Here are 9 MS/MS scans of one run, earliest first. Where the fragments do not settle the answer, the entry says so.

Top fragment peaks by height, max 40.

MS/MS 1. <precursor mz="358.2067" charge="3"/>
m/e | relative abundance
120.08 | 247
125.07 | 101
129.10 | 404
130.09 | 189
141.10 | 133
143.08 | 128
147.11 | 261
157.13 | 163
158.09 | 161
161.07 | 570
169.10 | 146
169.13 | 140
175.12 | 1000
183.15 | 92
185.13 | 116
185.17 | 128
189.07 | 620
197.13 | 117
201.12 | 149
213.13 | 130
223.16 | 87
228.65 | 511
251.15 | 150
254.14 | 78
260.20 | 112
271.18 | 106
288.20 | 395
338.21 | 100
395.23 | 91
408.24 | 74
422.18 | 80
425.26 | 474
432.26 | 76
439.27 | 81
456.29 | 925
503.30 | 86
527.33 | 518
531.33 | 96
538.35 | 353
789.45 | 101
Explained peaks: {"y(1) +R": 175.12, "y(2) +L": 288.20, "y(3) +H": 425.26, "y(3)++": 213.13, "y(4) +L": 538.35, "y(5)++ +H": 338.21, "y(7) +GG": 789.45, "y(7)++": 395.23, "b(2) +[Delta:H(2)C(2)]-LG": 197.13, "y(1)-NH3": 158.09, "y(2)-NH3": 271.18, "y(3)-NH3": 408.24, "a(2)": 169.13}
Putative IDs: {"[Delta:H(2)C(2)]-LGSGGHLHLR": 0.90}
Intensity explained: 34% | Protein's organism: Homo sapiens | Order not shown by the fragments: L1-G2

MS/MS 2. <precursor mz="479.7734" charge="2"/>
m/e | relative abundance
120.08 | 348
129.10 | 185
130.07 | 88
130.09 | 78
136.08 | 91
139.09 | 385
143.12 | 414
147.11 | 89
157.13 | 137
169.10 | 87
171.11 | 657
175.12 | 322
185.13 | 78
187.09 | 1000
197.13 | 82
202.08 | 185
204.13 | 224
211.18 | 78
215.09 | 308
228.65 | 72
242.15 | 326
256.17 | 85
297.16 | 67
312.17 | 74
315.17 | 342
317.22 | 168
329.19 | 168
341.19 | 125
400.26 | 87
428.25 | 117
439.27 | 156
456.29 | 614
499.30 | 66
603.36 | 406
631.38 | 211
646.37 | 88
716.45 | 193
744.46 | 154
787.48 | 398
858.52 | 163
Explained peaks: {"y(1) +K": 147.11, "y(2) +G": 204.13, "y(3) +L": 317.22, "y(6) +SNL": 631.38, "y(7) +I": 744.46, "b(2) +[Delta:H(2)C(2)]-GM": 215.09, "y(1)-H2O": 129.10, "y(1)-NH3": 130.09, "a(2)": 187.09, "ISN-H2O internal": 297.16, "ISN internal": 315.17, "ISNL internal": 428.25}
Putative IDs: {"[Delta:H(2)C(2)]-GMISNLLGK": 0.85}
Intensity explained: 33% | Protein's organism: Homo sapiens | Order not shown by the fragments: G1-M2, S4-L6

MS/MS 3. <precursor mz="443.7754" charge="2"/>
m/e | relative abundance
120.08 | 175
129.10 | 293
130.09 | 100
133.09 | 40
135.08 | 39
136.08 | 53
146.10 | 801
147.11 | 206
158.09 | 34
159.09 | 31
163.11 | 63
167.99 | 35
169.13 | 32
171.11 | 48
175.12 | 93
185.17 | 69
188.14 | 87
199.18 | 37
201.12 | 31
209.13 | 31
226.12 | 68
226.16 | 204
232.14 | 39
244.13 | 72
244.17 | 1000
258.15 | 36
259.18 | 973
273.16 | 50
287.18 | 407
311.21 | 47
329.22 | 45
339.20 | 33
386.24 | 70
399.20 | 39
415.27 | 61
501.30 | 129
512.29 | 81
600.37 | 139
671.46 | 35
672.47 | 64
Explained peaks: {"y(1) +K": 147.11, "y(2) +P": 244.17, "y(5) +GSI": 501.30, "y(6) +V": 600.37, "b(2) +[Delta:H(2)C(2)]-LF": 287.18, "b(3) +V": 386.24, "y(1)-H2O": 129.10, "y(1)-NH3": 130.09, "y(2)-H2O": 226.16, "b(5)-H2O": 512.29, "a(2)": 259.18, "SI internal": 201.12, "VGS-H2O internal": 226.12, "VGS internal": 244.13, "GSI internal": 258.15, "Imm-F": 120.08}
Putative IDs: {"[Delta:H(2)C(2)]-LFVGSIPK": 0.90}
Intensity explained: 68% | Order not shown by the fragments: L1-F2, G4-I6

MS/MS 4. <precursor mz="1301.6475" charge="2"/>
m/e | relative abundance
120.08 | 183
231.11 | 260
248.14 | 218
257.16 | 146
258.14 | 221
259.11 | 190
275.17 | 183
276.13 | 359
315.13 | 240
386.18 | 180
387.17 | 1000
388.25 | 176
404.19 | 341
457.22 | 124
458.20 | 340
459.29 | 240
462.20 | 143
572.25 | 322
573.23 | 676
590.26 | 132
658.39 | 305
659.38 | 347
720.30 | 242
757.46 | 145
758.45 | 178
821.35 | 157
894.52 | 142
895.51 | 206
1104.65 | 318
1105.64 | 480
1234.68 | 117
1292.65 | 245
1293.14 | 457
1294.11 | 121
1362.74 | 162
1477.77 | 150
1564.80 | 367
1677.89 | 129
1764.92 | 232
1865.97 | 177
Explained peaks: {"y(2) +QK": 275.17, "y(3) +L": 388.25, "y(4) +A": 459.29, "y(6) +AQ[Deamidated]": 659.38, "y(7) +V": 758.45, "y(8) +H": 895.51, "y(10) +PL": 1105.64, "y(11) +E": 1234.68, "y(12) +Q": 1362.74, "y(13) +D": 1477.77, "y(14) +S": 1564.80, "y(15) +L": 1677.89, "y(16) +S": 1764.92, "y(17) +T": 1865.97, "b(2) +QF": 276.13, "b(3) +Q": 404.19, "b(5) +AD": 590.26, "y(2)-H2O": 257.16, "y(2)-NH3": 258.14, "b(2)-NH3": 259.11, "b(3)-H2O": 386.18, "b(3)-NH3": 387.17, "b(4)-H2O": 457.22, "b(4)-NH3": 458.20, "b(5)-H2O": 572.25, "b(5)-NH3": 573.23, "b(6)-NH3": 720.30, "b(7)-NH3": 821.35, "a(2)": 248.14, "precursor-H2O++": 1292.65, "precursor-NH3++": 1293.14, "QAD internal": 315.13, "FQAD internal": 462.20, "Imm-F": 120.08}
Putative IDs: {"QFQADFTSLSDQEPLHVAQ[Deamidated]ALQK": 0.80}

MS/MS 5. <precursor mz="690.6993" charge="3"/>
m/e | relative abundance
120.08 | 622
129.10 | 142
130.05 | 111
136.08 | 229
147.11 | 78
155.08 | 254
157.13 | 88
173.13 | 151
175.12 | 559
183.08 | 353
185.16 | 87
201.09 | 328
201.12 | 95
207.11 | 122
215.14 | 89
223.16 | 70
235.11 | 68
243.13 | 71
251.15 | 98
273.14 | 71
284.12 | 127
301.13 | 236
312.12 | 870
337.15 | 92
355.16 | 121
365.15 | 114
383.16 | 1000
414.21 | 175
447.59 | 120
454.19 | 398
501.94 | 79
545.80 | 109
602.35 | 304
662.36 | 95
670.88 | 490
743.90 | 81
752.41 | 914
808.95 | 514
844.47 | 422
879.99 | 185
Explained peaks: {"y(1) +R": 175.12, "y(8)++": 545.80, "y(9)++ +L": 602.35, "y(10)++ +H": 670.88, "y(11)++ +Y": 752.41, "y(12)++ +I": 808.95, "y(13)++ +A": 844.47, "y(14)++ +A": 879.99, "b(2) +EA": 201.09, "b(3) +E[Dehydrated]": 312.12, "b(4) +A": 383.16, "b(5) +A": 454.19, "y(10)-NH3++": 662.36, "y(11)-NH3++": 743.90, "b(2)-H2O": 183.08, "b(4)-H2O": 365.15, "a(3)": 284.12, "a(4)": 355.16, "EL-CO internal": 215.14, "HL-CO internal": 223.16, "EL internal": 243.13, "HL internal": 251.15, "YH-CO internal": 273.14, "YH internal": 301.13, "IYH internal": 414.21, "Imm-F": 120.08, "Imm-Y": 136.08}
Putative IDs: {"EAE[Dehydrated]AAIYHLQLFEELRR": 0.85}
Intensity explained: 85% | Protein's organism: Homo sapiens | Order not shown by the fragments: E1-A2, Q10-R16

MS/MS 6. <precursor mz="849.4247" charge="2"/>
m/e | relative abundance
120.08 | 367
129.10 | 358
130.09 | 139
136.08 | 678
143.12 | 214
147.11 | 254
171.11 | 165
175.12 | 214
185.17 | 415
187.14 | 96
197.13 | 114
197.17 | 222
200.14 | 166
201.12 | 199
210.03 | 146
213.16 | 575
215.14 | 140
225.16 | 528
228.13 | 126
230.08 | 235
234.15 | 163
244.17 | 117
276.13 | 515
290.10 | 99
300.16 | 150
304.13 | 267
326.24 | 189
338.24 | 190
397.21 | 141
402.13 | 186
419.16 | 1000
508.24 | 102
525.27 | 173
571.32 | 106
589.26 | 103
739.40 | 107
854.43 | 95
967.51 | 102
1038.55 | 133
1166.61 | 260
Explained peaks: {"y(1) +K": 147.11, "y(2) +S": 234.15, "y(3) +Y": 397.21, "y(4) +Q": 525.27, "y(6) +TI": 739.40, "y(7) +D": 854.43, "y(8) +L": 967.51, "y(9) +A": 1038.55, "y(11) +GA": 1166.61, "b(2) +[Delta:H(2)C(2)]-NY": 304.13, "b(3) +D": 419.16, "b(5) +IG": 589.26, "y(1)-H2O": 129.10, "y(1)-NH3": 130.09, "y(4)-NH3": 508.24, "b(3)-NH3": 402.13, "a(2)": 276.13, "IG-CO internal": 143.12, "IG internal": 171.11, "TI-CO internal": 187.14, "TI-H2O internal": 197.13, "TI internal": 215.14, "ALD internal": 300.16, "Imm-Y": 136.08}
Putative IDs: {"[Delta:H(2)C(2)]-NYDIGAALDTIQYSK": 0.85}
Intensity explained: 59% | Protein's organism: Homo sapiens | Order not shown by the fragments: N1-Y2, T10-I11

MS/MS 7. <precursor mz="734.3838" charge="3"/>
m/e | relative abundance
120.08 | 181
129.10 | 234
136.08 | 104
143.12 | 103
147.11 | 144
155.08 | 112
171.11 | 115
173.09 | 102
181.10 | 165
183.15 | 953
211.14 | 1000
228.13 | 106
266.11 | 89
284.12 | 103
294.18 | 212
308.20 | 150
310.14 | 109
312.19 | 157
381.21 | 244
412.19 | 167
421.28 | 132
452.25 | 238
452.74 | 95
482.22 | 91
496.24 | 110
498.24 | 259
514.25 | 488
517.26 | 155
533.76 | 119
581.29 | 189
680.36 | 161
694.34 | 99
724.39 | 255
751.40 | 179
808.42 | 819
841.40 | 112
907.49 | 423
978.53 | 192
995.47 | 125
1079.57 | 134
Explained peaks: {"y(1) +K": 147.11, "y(2) +F": 294.18, "y(3) +S": 381.21, "y(4) +A": 452.25, "y(5) +E": 581.29, "y(6) +V": 680.36, "y(7) +A": 751.40, "y(8) +G": 808.42, "y(9) +V": 907.49, "y(10) +A": 978.53, "y(11) +T": 1079.57, "b(2) +[Delta:H(2)C(2)]-LA": 211.14, "b(3) +P": 308.20, "b(4) +I": 421.28, "b(7) +TSD": 724.39, "y(1)-H2O": 129.10, "a(2)": 183.15, "AV-CO internal": 143.12, "AT-H2O internal": 155.08, "AV internal": 171.11, "AT internal": 173.09, "AVG internal": 228.13, "PIT internal": 312.19, "PITSD internal": 514.25, "Imm-F": 120.08}
Putative IDs: {"[Delta:H(2)C(2)]-LAPITSDPTEATAVGAVEASFK": 0.90}
Intensity explained: 79% | Protein's organism: Homo sapiens | Order not shown by the fragments: L1-A2, T5-D7, P8-A11

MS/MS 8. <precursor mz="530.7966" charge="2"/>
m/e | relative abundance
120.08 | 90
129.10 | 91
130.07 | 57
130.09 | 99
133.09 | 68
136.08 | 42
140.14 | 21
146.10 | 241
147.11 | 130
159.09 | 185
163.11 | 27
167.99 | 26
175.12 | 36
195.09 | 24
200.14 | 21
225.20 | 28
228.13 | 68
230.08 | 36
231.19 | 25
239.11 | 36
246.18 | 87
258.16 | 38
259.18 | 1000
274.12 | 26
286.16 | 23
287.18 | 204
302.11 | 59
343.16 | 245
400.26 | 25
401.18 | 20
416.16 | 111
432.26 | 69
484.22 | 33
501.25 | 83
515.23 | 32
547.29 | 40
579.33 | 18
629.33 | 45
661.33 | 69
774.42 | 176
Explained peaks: {"y(1) +K": 147.11, "y(2) +V": 246.18, "y(3) +W": 432.26, "y(4) +D": 547.29, "y(5) +N": 661.33, "y(6) +I": 774.42, "b(2) +[Delta:H(2)C(2)]-FI": 287.18, "b(3) +I": 400.26, "b(5) +ND": 629.33, "y(1)-H2O": 129.10, "y(1)-NH3": 130.09, "a(1)": 146.10, "a(2)": 259.18, "IN-CO internal": 200.14, "IN internal": 228.13, "ND internal": 230.08, "WV-CO internal": 258.16, "DW-CO internal": 274.12, "WV internal": 286.16, "DW internal": 302.11, "IND internal": 343.16, "DWV internal": 401.18, "NDW internal": 416.16, "NDWV internal": 515.23, "Imm-F": 120.08, "Imm-W": 159.09}
Putative IDs: {"[Delta:H(2)C(2)]-FIINDWVK": 0.85}
Intensity explained: 86% | Protein's organism: Homo sapiens | Order not shown by the fragments: F1-I2

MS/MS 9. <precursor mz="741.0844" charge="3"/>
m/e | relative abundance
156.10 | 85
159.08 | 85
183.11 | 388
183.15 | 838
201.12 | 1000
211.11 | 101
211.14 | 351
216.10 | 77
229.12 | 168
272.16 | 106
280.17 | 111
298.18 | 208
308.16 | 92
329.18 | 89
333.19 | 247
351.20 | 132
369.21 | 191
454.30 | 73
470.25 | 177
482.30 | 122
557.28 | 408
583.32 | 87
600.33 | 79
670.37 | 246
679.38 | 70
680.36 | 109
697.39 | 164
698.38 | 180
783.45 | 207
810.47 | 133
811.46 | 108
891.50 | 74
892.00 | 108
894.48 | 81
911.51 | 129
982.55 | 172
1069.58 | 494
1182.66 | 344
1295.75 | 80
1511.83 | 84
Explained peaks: {"y(2) +WK": 333.19, "y(3) +H": 470.25, "y(4) +S": 557.28, "y(5) +I": 670.37, "y(6) +L": 783.45, "y(7) +Q": 911.51, "y(8) +A": 982.55, "y(9) +S": 1069.58, "y(10) +L": 1182.66, "y(11) +I": 1295.75, "y(16)++": 891.50, "b(2) +EV": 229.12, "y(7)-NH3": 894.48, "y(10)-NH3++": 583.32, "b(2)-H2O": 211.11, "b(3)-H2O": 308.16, "a(2)": 201.12, "a(3)": 298.18, "SA internal": 159.08, "PL-CO internal": 183.15, "PL internal": 211.14, "TN internal": 216.10, "LSA internal": 272.16, "LTN internal": 329.18, "PLSA internal": 369.21, "PLSAL internal": 482.30, "y(16)++ M+1": 892.00}
Putative IDs: {"EVPLSALTNILSAQLISHWK selected as M+1": 0.80, "EVPLSALTN[Deamidated]ILSAQLISHWK": 0.10}
The 1 Da shift has two readings: isotope or deamidation.
Protein's organism: Homo sapiens

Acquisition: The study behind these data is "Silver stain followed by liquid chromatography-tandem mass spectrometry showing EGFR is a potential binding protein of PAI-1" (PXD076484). Sample organism: Homo sapiens. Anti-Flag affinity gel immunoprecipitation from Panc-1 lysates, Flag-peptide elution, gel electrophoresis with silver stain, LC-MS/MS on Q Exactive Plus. Experimental condition: strain: Panc-1; material: pancreatic ductal adenocarcinoma cells; treatment: pull-down with bait Flag-PAI-1; extract: anti-Flag immunoprecipitate. The enzyme used for digestion was trypsin. Instrument and fragmentation method: Q Exactive Plus, HCD.